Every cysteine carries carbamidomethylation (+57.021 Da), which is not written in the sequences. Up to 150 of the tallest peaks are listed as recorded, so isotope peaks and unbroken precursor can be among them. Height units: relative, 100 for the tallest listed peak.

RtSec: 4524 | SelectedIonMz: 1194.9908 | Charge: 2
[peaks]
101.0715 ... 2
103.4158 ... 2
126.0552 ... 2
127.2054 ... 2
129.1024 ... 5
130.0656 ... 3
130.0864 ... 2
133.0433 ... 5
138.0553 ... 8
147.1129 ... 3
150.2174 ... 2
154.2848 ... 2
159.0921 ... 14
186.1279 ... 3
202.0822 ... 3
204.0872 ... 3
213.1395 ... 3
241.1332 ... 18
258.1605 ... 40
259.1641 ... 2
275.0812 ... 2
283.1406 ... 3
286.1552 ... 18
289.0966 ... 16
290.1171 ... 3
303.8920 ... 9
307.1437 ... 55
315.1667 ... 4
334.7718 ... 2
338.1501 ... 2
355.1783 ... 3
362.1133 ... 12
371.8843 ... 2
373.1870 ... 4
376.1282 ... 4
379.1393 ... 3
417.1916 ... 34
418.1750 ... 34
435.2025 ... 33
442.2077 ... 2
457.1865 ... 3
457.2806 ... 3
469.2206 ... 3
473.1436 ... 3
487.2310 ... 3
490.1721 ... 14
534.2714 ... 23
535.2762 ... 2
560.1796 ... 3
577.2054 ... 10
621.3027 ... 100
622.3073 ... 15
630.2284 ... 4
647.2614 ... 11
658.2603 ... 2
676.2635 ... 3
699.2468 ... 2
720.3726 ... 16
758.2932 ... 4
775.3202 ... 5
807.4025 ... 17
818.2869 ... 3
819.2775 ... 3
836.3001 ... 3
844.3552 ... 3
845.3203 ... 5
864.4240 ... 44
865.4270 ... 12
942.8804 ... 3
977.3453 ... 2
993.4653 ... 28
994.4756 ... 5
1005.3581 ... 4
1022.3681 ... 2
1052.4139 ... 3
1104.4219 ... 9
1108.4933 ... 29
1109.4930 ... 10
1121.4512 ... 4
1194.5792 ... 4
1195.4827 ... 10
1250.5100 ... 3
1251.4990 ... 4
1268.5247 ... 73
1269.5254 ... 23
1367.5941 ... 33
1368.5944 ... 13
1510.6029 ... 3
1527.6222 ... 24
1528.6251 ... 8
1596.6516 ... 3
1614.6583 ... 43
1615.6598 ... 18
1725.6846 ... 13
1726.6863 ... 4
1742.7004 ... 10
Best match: WVSNCQSCVCDEGSVSVQCK
Match confidence: 0.99
Other contenders: none close
Mods: only the fixed ones | Calculated monoisotopic mass: 2387.9603 Da | Mass error: +2.8 ppm | Share of listed intensity explained: 88% | Cleavages seen: 18 of 19 | From protein: Mucin-5B (MUC5B, Q9HC84) | Position in protein: 5428-5447 | Organism: Homo sapiens
Fragment matches:
* 101.0715 = imm(Q)
* 129.1024 = y_1-H2O
* 130.0864 = y_1-NH3
* 133.0433 = imm(C(cam))
* 147.1129 = y_1
* 159.0921 = imm(W)
* 202.0822 = internal SN
* 258.1605 = a_2
* 259.1641 = a_2 13C
* 275.0812 = internal NC
* 286.1552 = b_2
* 289.0966 = internal CQ
* 290.1171 = y_2-NH3
* 307.1437 = y_2
* 315.1667 = internal SVQ
* 355.1783 = b_3-H2O
* 362.1133 = internal SNC
* 373.1870 = b_3
* 376.1282 = internal CQS
* 417.1916 = y_3-H2O
* 418.1750 = y_3-NH3
* 435.2025 = y_3
* 469.2206 = b_4-H2O
* 487.2310 = b_4
* 490.1721 = internal SNCQ
* 534.2714 = y_4
* 535.2762 = y_4 13C
* 621.3027 = y_5
* 622.3073 = y_5 13C
* 630.2284 = b_5-NH3
* 647.2614 = b_5
* 720.3726 = y_6
* 758.2932 = b_6-NH3
* 775.3202 = b_6
* 807.4025 = y_7
* 845.3203 = b_7-NH3
* 864.4240 = y_8
* 865.4270 = y_8 13C
* 993.4653 = y_9
* 994.4756 = y_9 13C
* 1005.3581 = b_8-NH3
* 1052.4139 = y_18++
* 1104.4219 = b_9-NH3
* 1108.4933 = y_10
* 1109.4930 = y_10 13C
* 1121.4512 = b_9
* 1250.5100 = y_11-H2O
* 1251.4990 = y_11-NH3
* 1268.5247 = y_11
* 1269.5254 = y_11 13C
* 1367.5941 = y_12
* 1368.5944 = y_12 13C
* 1510.6029 = y_13-NH3
* 1527.6222 = y_13
* 1528.6251 = y_13 13C
* 1596.6516 = y_14-H2O
* 1614.6583 = y_14
* 1615.6598 = y_14 13C
* 1725.6846 = y_15-NH3
* 1726.6863 = y_15-NH3 13C
* 1742.7004 = y_15

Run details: This sample is of Homo sapiens origin. Conditions of this sample: material: stimulated saliva; extract: LysC and trypsin digest; method: nano-LC C18 reversed phase, Q Exactive HF, top12 DDA HCD. The proteins had been digested by trypsin. For these spectra the fragmentation method was HCD.